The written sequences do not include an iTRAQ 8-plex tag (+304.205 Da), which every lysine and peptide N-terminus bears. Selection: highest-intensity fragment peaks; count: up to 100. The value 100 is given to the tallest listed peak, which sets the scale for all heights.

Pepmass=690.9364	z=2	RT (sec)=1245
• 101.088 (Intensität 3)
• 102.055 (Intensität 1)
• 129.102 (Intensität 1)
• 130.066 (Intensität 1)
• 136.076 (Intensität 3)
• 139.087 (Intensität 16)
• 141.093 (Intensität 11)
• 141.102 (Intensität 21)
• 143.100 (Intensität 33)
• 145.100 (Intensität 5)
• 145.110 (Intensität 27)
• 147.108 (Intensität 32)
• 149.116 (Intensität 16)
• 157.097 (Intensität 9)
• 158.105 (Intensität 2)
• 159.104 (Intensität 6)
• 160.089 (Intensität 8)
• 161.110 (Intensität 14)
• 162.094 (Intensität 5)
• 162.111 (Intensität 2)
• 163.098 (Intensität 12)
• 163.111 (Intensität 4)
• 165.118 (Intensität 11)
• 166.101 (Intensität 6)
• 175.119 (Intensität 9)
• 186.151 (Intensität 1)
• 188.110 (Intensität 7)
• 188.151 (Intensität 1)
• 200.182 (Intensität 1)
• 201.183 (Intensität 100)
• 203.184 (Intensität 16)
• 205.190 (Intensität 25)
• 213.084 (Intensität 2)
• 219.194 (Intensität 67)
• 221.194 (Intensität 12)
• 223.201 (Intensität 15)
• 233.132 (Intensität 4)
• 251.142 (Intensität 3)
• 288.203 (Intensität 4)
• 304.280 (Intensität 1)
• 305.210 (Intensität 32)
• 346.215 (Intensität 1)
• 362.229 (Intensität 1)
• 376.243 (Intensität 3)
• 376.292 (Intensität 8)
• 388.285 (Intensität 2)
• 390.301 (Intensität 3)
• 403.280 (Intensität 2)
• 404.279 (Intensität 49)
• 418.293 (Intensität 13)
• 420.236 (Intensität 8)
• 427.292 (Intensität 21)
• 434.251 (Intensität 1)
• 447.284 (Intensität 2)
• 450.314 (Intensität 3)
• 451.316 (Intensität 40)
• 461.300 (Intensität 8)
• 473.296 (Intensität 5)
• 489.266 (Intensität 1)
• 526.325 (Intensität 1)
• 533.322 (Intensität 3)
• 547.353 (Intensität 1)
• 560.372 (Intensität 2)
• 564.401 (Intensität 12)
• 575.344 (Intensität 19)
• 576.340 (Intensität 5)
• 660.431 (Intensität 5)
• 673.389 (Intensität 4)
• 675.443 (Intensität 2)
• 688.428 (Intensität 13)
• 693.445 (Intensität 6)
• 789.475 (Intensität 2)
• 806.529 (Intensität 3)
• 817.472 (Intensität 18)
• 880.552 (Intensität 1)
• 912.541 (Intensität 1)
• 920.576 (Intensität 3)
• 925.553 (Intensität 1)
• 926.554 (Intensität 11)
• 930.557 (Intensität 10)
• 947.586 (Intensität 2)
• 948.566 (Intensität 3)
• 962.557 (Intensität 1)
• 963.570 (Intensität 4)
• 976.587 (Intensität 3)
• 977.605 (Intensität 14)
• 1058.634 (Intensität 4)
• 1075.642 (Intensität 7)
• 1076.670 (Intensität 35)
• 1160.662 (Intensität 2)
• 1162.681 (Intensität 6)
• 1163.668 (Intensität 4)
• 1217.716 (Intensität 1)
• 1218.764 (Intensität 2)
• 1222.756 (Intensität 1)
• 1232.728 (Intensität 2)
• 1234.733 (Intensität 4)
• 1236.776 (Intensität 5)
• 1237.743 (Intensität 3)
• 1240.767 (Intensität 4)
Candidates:
* VGNIEIK (confident, 99%)
Intensity explained: 26%
Neutral mass: 1379.858 Da
Order not shown by the fragments: none
Peak annotations: 404.279 [b(1)+] | 451.316 [y(1)+] | 305.210 [intact tag] | 575.344 [b(3)+] | 817.472 [b(5)+] | 977.605 [y(6)+] | 688.428 [b(4)+] | 564.401 [y(2)+] | 930.557 [b(6)+] | 461.300 [b(2)+] | 376.292 [a(1)+] | 693.445 [y(3)+] | 660.431 [a(4)+] | 806.529 [y(4)+] | 920.576 [y(5)+] | 675.443 [y(3)-H2O+] | 789.475 [a(5)+] | 547.353 [a(3)+] | 102.055 [Imm-E] | 912.541 [b(6)-H2O+]

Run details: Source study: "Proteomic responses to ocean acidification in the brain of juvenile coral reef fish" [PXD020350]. Material from Acanthochromis polyacanthus was analysed. Experimental condition: material: whole brain; time: juvenile, 5 weeks old; extract: protein, tryptic peptides, SCX fractionated; mixed channels: control and elevated CO2 (short-term, long-term, inter-generational) for sensitive and tolerant parental phenotypes. Proteolysis: trypsin. The data come from Q Exactive HF.